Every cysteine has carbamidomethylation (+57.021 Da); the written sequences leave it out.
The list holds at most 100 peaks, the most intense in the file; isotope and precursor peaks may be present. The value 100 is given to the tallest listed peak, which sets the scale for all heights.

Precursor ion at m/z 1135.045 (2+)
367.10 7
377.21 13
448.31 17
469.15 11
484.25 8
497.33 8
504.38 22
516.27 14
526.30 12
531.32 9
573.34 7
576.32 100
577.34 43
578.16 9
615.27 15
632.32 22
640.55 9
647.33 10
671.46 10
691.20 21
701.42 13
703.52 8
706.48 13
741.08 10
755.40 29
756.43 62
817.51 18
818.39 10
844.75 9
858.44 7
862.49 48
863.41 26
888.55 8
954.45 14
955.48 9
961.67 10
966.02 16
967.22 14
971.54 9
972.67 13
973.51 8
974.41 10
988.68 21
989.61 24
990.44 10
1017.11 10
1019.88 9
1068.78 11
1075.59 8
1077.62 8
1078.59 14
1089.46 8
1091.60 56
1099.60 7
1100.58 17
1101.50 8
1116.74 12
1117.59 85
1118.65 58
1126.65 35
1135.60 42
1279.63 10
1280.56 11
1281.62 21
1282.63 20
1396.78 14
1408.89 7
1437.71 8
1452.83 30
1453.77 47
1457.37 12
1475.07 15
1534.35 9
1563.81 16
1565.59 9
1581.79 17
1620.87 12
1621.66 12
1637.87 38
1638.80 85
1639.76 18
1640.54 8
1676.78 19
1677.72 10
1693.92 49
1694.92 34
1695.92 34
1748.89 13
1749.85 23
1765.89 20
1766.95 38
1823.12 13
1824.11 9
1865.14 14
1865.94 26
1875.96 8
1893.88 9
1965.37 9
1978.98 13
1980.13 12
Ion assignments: 377.21 y(3); 448.31 y(4); 504.38 b(4); 576.32 y(6); 577.34 y(6)+i; 615.27 b(5)-NH3; 632.32 b(5); 671.46 b(6)-H2O; 691.20 y(7); 817.51 b(7); 818.39 b(7)+i; 862.49 y(9); 863.41 y(9)+i; 971.54 b(9)-NH3; 988.68 b(9); 989.61 y(20)^2; 1077.62 y(11); 1117.59 b(10)-H2O; 1118.65 b(10)-H2O+i; 1279.63 b(12); 1281.62 y(13); 1282.63 y(13)+i; 1452.83 y(15); 1563.81 y(16)-NH3; 1637.87 y(17); 1676.78 b(16)-NH3; 1677.72 b(16)-NH3+i; 1693.92 b(16); 1694.92 b(16)+i; 1748.89 y(18)-NH3; 1765.89 y(18); 1875.96 b(19)-NH3
Rank 1: YKLVQGQGNFGSQGNDGAAAMR (almost certain, 99%)
Mods: none
Calculated monoisotopic mass: 2268.0706 Da
Bond coverage: 12 of 21
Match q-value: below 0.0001
Source protein: DNA gyrase subunit A (gyrA, U1FDX8)
Taxon: Cutibacterium granulosum
Residues the ladder does not order: Y1-K2, L3-V4, G6-Q7, G8-N9, F10-G11, G14-N15, G17-A18, A20-R22

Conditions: Sample species: Cutibacterium granulosum DSM 20700. Protein digestion was performed with trypsin. The instrument was Orbitrap Fusion Lumos, and the fragmentation method was CID. The fragment scans are low resolution (about ±0.5 m/z).